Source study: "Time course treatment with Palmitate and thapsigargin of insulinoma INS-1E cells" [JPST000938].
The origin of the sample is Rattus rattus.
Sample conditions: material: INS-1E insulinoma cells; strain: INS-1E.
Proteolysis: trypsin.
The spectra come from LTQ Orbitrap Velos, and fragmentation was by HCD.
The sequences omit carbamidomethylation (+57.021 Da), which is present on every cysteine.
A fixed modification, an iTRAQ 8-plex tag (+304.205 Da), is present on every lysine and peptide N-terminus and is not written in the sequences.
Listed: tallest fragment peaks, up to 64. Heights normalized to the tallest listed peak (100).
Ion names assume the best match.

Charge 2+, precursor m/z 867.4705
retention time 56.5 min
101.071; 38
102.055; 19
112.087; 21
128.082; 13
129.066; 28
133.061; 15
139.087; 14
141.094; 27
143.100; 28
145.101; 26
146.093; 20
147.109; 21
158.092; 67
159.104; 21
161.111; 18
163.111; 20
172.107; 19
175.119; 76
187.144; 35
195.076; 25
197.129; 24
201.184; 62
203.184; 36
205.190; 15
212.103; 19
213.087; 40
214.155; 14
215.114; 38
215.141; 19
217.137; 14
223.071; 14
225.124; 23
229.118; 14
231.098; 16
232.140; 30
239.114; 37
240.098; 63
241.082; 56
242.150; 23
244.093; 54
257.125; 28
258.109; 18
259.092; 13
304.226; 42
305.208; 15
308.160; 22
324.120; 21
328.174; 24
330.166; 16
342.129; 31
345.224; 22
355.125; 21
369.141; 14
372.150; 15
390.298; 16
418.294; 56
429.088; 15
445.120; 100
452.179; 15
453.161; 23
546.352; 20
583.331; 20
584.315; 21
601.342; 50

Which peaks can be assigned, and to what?
101.07 = immonium Q, 102.06 = immonium E, 112.09 = immonium R-NH3, 158.09 = y1-NH3, 175.12 = y1, 215.11 = y2-NH3, 232.14 = y2, 305.21 = cleaved tag, 330.17 = int. TLD, 345.22 = y3, 372.15 = int. DQQ, 390.30 = a1, 418.29 = b1, 546.35 = b2, 584.32 = y5-NH3, 601.34 = y5

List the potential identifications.
LQEETLDQQLGR (0.99)